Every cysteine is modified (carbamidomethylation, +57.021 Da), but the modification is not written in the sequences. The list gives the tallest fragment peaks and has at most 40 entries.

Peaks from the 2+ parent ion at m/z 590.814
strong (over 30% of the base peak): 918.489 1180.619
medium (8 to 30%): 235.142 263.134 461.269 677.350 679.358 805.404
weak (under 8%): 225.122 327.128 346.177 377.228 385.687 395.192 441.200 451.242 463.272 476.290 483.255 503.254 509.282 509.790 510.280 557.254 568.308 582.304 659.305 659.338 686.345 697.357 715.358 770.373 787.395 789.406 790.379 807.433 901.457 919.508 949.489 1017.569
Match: YVIQTDKEGK
Assignment confidence: almost certain, 99%
Modifications: none; Intensity explained: 74%; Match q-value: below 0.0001; Species: Flavobacterium johnsoniae; Residues whose order the peaks leave open: T5-D6, K7-K10
Labelled peaks: 235.142 is a2 | 451.242 is y8-NH3++ | 461.269 is y4 | 509.282 is y9++ | 582.304 is precursor-NH3++ | 659.338 is y6-H2O | 677.350 is y6 | 787.395 is y7-H2O | 805.404 is y7 | 901.457 is y8-NH3 | 918.489 is y8 | 1017.569 is y9 | 1180.619 is precursor

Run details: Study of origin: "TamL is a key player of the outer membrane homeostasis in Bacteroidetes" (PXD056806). The sample is from Flavobacterium johnsoniae. Enzyme used for proteolysis: trypsin. Which instrument? timsTOF Pro.